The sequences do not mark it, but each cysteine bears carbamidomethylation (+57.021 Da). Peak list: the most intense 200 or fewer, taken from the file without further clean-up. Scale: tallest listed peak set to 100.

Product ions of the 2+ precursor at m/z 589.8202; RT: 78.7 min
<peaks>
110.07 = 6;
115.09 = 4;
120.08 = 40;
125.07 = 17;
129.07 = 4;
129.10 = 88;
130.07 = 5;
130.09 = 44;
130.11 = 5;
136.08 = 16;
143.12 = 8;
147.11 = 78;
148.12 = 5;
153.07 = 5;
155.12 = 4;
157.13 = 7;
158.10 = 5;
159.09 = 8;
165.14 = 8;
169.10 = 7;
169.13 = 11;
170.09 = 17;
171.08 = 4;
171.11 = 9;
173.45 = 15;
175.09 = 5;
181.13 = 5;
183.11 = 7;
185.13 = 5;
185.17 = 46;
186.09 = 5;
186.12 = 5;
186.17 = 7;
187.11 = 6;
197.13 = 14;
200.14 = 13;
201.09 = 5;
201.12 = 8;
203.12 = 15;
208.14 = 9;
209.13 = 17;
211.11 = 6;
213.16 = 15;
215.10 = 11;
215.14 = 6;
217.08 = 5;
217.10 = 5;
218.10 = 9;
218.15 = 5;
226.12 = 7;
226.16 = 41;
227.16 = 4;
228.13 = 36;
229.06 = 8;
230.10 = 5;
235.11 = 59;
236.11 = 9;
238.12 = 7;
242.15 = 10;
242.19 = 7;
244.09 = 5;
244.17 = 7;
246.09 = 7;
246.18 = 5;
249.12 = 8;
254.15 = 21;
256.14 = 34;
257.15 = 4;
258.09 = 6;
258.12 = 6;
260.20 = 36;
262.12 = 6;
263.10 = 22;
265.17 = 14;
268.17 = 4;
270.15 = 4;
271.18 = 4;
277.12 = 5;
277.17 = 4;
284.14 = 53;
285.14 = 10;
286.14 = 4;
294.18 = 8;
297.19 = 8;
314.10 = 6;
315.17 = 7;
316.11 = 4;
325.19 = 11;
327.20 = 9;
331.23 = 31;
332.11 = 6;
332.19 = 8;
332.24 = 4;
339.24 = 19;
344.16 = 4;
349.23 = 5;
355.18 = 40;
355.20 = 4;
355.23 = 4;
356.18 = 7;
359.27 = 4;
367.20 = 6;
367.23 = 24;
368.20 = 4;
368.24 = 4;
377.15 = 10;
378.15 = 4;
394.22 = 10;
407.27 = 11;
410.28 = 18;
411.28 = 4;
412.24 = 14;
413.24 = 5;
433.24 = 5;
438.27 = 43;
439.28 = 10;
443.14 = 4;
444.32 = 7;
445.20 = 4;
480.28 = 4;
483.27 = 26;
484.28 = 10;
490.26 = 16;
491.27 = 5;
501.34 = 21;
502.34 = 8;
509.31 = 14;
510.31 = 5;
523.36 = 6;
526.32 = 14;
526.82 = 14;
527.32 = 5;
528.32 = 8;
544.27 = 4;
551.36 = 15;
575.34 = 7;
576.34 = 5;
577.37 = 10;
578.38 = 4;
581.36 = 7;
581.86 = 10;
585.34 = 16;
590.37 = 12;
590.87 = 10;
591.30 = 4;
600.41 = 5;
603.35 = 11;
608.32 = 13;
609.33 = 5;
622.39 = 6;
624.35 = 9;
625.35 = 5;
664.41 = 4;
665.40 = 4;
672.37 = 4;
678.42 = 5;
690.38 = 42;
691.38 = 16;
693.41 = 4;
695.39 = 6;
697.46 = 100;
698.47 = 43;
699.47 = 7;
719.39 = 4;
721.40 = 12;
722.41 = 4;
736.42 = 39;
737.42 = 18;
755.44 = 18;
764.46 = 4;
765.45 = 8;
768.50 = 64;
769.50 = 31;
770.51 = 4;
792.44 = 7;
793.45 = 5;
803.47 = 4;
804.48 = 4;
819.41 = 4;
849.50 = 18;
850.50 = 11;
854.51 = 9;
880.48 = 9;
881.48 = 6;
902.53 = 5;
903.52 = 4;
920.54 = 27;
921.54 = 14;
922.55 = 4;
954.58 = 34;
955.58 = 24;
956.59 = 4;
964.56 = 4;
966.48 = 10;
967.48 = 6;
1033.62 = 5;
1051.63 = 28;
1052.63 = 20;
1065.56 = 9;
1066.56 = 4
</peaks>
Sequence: LGQDSTGLFLK [highly likely, 90%]
Formula: C53H87N13O17
Backbone bonds with an ion: 9 of 10
Measured neutral mass: 1177.626 Da
Order not shown by the fragments: G7-L8
Assigned peaks: {"147.11": "y1+", "260.20": "y2+", "407.27": "y3+", "577.37": "y5+", "678.42": "y6+", "765.45": "y7+", "880.48": "y8+", "1065.56": "y10+", "171.11": "b2+", "129.10": "y1-H2O+", "130.09": "y1-NH3+", "242.19": "y2-H2O+", "502.34": "y4-H2O+", "143.12": "a2+", "271.18": "a3+", "120.08": "imm. F", "130.11": "y1-H2O+ M+1", "148.12": "y1+ M+1", "578.38": "y5+ M+1", "881.48": "y8+ M+1", "1066.56": "y10+ M+1"}

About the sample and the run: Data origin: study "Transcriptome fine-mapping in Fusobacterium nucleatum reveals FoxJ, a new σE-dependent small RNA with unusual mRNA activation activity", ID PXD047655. Derived from Fusobacterium nucleatum subsp. nucleatum ATCC 23726. Sample conditions: strain: ATCC 23726; material: cells; genome: NZ_CP028109.1. Enzymatic digestion was performed using trypsin. The fragmentation method was HCD, and the measurements were made on Orbitrap Fusion.